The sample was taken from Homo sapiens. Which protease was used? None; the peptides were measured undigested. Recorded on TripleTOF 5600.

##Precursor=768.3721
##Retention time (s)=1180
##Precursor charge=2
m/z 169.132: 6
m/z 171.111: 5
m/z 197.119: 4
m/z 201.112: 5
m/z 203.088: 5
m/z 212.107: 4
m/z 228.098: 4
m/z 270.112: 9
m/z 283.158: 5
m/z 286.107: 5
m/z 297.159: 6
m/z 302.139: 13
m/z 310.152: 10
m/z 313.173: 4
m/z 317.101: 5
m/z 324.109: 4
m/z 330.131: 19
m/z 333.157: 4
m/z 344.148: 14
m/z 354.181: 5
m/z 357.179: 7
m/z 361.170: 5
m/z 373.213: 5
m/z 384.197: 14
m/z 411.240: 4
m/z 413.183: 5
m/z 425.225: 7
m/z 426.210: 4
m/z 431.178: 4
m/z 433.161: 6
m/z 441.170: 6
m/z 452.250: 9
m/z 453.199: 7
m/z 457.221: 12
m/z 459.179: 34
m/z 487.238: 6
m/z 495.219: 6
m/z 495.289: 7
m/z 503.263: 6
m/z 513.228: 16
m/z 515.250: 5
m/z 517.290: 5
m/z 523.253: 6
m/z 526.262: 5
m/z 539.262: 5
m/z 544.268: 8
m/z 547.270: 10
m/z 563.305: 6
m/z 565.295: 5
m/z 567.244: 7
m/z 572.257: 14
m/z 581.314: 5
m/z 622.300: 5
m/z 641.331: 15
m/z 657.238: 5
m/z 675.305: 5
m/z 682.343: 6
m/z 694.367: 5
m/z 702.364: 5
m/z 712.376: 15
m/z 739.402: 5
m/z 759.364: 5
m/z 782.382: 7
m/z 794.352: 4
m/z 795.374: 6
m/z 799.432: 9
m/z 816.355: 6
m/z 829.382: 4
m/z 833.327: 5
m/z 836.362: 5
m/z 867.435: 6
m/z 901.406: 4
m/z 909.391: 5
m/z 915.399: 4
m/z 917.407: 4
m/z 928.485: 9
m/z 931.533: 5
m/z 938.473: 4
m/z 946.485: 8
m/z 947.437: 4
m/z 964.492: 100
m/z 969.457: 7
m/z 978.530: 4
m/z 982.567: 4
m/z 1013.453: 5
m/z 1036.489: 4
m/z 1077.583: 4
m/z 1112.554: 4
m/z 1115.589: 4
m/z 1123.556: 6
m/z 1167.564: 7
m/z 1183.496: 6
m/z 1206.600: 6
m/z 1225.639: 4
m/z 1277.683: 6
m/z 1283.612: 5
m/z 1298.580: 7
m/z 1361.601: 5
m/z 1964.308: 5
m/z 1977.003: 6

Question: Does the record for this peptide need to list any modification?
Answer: No, there is none to report.

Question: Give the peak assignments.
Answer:
y(9): 964.492
b(4): 459.179
b(3): 330.131
internal PANTE: 513.228
internal PANTEK: 641.331
b(5): 572.257
internal DVE: 344.148
a(3): 302.139
y(4): 452.250
a(5): 544.268
y(9)-H2O: 946.485
y(8)-H2O++: 425.225
y(6): 682.343
y(11): 1206.600
y(8): 867.435
b(4)-H2O: 441.170
prec-H2O++: 759.364
b(8)-H2O: 836.362
y(13)-NH3++: 702.364
y(5): 581.314
b(12): 1283.612
y(10)++: 539.262
a(4): 431.178
y(10): 1077.583
y(9)-NH3: 947.437

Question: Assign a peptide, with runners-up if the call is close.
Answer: DDVEIPANTEKASF - very high

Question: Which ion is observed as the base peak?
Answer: Identity of m/z 964.492: y(9) - the last 9 residues (PANTEKASF), charge 1+.